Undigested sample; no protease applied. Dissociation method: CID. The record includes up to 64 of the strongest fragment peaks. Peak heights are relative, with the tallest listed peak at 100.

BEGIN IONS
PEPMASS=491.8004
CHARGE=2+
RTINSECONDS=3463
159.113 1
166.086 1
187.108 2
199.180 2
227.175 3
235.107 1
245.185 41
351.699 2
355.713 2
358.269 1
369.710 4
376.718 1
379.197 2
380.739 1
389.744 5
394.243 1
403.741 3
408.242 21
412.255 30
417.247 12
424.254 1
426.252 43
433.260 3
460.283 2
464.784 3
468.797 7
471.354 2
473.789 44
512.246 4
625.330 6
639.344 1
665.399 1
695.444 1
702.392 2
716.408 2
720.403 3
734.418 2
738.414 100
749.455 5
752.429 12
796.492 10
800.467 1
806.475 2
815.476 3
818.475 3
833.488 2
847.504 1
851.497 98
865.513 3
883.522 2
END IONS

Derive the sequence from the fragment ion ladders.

Precursor: m/z 491.8004; charge: 2+; neutral mass: 981.586 Da.

y ladder, starting at 19.018 for water plus a proton, read from the C-terminus:
y2 245.185: +226.167 = maybe L/I + L/I
y3 358.269: +113.084 = L/I
y4 471.354: +113.085 = L/I
y6 695.444: +224.090 = a gap, perhaps H + S
y7 796.492: +101.048 = T
y8 883.522: +87.030 = S
Taking the last y ion from MH+ leaves 99.07 = V

b ions in order from the N-terminus, measured from a proton (1.007):
b2 187.108: +186.101 = a gap, perhaps S + V
b 512.246: +325.138 = a gap, left open
b 625.330: +113.084 = L/I
b 738.414: +113.084 = L/I
b 851.497: +113.083 = L/I
Between the last b ion and the whole peptide (MH+ - H2O): 113.09 = L/I

Together the steps give VST<224.090>LLLL, with each open stretch written as its mass. L stands for leucine or isoleucine, which have the same mass.

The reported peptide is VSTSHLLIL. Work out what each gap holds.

The gap of 224.090 is SH, calculated 224.091.
Whole peptide: calculated 981.586 Da, measured 981.586.

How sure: 0.99
Fragment ions: 738.414 (b7), 851.497 (b8), 426.252 (b8(2+)), 245.185 (y2), 417.247 (b8-H2O(2+)), 796.492 (y7), 625.330 (b6), 389.744 (y7-H2O(2+)), 369.710 (b7(2+)), 512.246 (b5), 865.513 (y8-H2O), 227.175 (y2-H2O), 433.260 (y8-H2O(2+)), 720.403 (b7-H2O), 883.522 (y8), 833.488 (b8-H2O), 187.108 (b2), 471.354 (y4), 695.444 (y6), 358.269 (y3), 159.113 (a2)